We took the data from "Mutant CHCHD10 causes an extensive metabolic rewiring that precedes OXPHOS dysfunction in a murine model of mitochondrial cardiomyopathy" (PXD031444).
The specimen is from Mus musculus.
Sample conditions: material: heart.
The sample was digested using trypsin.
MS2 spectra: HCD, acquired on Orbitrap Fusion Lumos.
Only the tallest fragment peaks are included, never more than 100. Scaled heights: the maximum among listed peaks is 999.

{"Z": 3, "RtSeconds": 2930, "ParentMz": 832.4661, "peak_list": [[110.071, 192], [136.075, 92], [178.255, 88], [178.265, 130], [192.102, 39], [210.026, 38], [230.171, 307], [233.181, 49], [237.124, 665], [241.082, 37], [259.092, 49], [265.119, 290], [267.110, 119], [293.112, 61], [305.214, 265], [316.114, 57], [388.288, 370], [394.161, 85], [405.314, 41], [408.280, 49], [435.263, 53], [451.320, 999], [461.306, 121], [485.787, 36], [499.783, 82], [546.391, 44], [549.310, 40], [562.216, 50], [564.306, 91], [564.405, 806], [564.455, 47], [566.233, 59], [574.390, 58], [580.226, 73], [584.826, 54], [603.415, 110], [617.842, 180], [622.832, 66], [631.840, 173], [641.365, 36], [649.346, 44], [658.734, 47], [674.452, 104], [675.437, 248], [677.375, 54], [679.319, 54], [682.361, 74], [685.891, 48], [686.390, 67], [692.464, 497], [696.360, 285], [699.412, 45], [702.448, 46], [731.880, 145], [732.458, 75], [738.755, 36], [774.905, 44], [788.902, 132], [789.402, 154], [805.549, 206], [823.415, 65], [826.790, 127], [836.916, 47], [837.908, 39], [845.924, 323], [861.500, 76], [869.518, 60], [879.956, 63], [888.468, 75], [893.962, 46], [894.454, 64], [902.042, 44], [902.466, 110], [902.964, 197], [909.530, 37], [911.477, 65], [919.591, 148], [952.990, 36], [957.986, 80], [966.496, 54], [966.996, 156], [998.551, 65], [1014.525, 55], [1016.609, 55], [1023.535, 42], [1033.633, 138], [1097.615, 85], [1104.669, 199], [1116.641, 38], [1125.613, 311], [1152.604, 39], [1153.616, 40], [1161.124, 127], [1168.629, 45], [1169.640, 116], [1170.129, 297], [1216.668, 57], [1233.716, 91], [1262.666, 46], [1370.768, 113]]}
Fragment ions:
* 451.320 = y1
* 564.405 = y2
* 692.464 = y3
* 805.549 = y4
* 919.591 = y5
* 1033.633 = y6
* 1104.669 = y7
* 1233.716 = y8
* 1370.768 = y9
* 685.891 = y9^2
* 902.042 = y10^2
* 265.119 = b2
* 394.161 = b3
* 580.226 = b5
* 1125.613 = b7
* 1262.666 = b8
* 631.840 = b8^2
* 696.360 = b9^2
* 731.880 = b10^2
* 788.902 = b11^2
* 845.924 = b12^2
* 902.466 = b13^2
* 966.496 = b14^2
* 546.391 = y2-H2O
* 674.452 = y3-H2O
* 675.437 = y3-NH3
* 1016.609 = y6-NH3
* 677.375 = y9-NH3^2
* 562.216 = b5-H2O
* 622.832 = b8-H2O^2
* 836.916 = b12-H2O^2
* 957.986 = b14-NH3^2
* 1014.525 = b15-NH3^2
* 237.124 = a2
* 1097.615 = a7
* 826.790 = prec-NH3^3
* 241.082 = int(EE-H2O)
* 259.092 = int(EE)
* 267.110 = int(HE)
* 293.112 = int(YE)
* 316.114 = int(EEG)
* 603.415 = int(GLK[+304.2071])
* 699.412 = int(K[+304.2071]HE)
* 732.458 = int(EGLK[+304.2071])
* 110.071 = immonium H
* 136.075 = immonium Y
* 305.214 = cleaved tag
* 686.390 = y9^2 13C
* 789.402 = b11^2 13C
* 902.964 = b13^2 13C
Shortlist:
#1 TYEEGLK[+304.2071]HEANNLQLK[+304.2071]	99%
Molecular formula: C98[13C]14H181N25[15N]4O34; Intensity explained: 68%; Bonds covered: 13 of 15; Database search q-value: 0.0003; Source protein: Stress-induced-phosphoprotein 1 (Stip1, Q60864); Residues: 94-109; Order taken from the database: T1-Y2, E4-G5